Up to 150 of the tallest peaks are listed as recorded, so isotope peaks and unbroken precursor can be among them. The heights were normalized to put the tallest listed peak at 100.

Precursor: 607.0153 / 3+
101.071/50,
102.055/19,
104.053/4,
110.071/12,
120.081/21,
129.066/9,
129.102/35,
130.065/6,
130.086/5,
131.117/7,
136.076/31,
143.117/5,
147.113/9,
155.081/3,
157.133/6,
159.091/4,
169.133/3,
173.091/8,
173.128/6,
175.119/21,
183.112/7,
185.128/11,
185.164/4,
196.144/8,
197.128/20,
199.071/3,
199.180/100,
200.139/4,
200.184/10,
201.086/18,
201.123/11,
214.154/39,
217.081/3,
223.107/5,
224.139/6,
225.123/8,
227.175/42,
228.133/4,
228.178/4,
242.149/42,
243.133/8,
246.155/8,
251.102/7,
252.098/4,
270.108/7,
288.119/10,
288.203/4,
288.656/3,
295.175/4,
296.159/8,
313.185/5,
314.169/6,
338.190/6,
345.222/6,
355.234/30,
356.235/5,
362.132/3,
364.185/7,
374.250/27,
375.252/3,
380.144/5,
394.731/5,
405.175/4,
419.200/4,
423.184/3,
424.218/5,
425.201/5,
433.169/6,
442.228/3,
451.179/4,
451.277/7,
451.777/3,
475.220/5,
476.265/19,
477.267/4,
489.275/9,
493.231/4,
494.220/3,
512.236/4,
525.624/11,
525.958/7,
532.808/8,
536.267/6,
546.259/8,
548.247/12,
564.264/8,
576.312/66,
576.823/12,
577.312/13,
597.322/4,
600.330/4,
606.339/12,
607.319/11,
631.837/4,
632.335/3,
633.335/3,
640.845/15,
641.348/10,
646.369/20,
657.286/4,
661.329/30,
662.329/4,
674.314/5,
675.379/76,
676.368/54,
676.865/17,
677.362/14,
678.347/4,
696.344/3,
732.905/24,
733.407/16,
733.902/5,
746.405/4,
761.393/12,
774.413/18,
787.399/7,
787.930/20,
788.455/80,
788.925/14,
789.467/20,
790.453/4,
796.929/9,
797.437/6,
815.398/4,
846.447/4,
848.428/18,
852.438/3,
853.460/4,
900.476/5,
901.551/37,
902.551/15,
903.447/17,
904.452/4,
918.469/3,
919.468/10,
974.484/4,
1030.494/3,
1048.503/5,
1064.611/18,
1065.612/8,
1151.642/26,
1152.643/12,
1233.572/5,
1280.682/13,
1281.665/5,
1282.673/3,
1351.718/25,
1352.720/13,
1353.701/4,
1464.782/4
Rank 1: ILQIAESYLIVSDKAR
Probability: 0.99
Modified residues: none | Error: -0.6 ppm | Protein: Tubulin-specific chaperone D (TBCD, Q9BTW9) | Residues: 189-204 | Organism: Homo sapiens | Residues whose order the peaks leave open: none
Fragment assignments:
a2: 199.18
y7: 788.46
y6: 675.38
y5: 576.31
y12++: 676.37
imm. Q: 101.07
b2: 227.18
int. LQ: 242.15
int. LQ-CO: 214.15
y8: 901.55
imm. Y: 136.08
b3: 355.23
y3: 374.25
y10: 1151.64
y12: 1351.72
y13++: 732.91
y1: 175.12
y14-H2O++: 787.93
imm. E: 102.06
int. AE: 201.09
y9: 1064.61
y12++ 13C: 676.87
y13++ 13C: 733.41
y11++: 640.85
y8 13C: 902.55
y12++ 13C2: 677.36
y11: 1280.68
y5 13C: 577.31
y12 13C: 1352.72
y10 13C: 1152.64
int. IA: 185.13
int. AES: 288.12
y11++ 13C: 641.35
a2 13C: 200.18
y4: 489.28
y14++: 796.93
y9 13C: 1065.61
int. IAE-H2O: 296.16
y2: 246.16
int. AE-CO: 173.09
y9++: 532.81
y8++: 451.28
int. AES-H2O: 270.11
int. SYL: 364.19
int. SY: 251.10
y14++ 13C: 797.44
int. IA-CO: 157.13
y6++: 338.19
int. IAE: 314.17
int. SY-CO: 223.11
y13++ 13C2: 733.90
y7++: 394.73
b3 13C: 356.24
int. ESY: 380.14
b8-H2O: 900.48
int. QIA: 313.19
y11-H2O++: 631.84
int. ESYL: 493.23
int. KA: 200.14
int. SYLI: 477.27
b2 13C: 228.18
int. AESY: 451.18
int. QIAE: 442.23
y3 13C: 375.25
y11-H2O++ 13C: 632.34
int. ESY-H2O: 362.13
int. ES: 217.08
y8++ 13C: 451.78
int. ES-H2O: 199.07
y5++: 288.66

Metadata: The sample derives from Homo sapiens. The sample: material: ejaculated spermatozoa. Protease used: trypsin. The fragments were produced by HCD.